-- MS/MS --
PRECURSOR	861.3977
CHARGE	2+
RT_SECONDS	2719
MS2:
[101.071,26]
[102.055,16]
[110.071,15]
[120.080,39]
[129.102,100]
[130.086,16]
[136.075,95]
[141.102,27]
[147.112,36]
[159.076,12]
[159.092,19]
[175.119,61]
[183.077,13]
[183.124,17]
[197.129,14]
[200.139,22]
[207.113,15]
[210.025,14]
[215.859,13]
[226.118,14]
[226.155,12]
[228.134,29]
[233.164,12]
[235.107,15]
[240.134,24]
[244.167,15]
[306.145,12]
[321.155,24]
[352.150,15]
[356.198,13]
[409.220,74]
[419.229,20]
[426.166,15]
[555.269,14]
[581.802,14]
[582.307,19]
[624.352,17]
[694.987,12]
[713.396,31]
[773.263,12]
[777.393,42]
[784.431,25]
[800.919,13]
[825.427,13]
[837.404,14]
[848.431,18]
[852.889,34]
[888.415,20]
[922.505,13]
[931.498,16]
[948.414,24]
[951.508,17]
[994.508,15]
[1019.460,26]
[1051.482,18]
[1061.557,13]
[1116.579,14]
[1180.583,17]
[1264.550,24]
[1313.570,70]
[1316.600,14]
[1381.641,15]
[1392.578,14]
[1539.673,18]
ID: (+26.02)-RFQNMANYFDAYR
Match confidence: 85%
Modifications: an acetaldehyde adduct on the N-terminus
Mass error: +1.6 ppm
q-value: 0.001
Neutral mass: 1720.781 Da
Fragment assignments: {"136.075": "immonium Y", "409.220": "y3", "1313.570": "b10", "175.119": "y1", "120.080": "immonium F", "852.889": "precursor-NH3 2+", "1019.460": "y8", "101.071": "immonium Q", "1264.550": "y10", "321.155": "y2-NH3", "948.414": "y7", "888.415": "b7", "1051.482": "b8", "1539.673": "y12", "183.124": "b1", "426.166": "int. YFD", "555.269": "b4-NH3", "1392.578": "y11"}

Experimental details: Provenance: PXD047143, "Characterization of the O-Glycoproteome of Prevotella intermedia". Species sampled: Prevotella intermedia ATCC 25611 = DSM 20706. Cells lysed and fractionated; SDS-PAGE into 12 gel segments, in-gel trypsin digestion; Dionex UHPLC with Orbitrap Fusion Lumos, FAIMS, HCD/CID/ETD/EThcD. The proteins were cleaved with trypsin. The instrument was Orbitrap Fusion Lumos.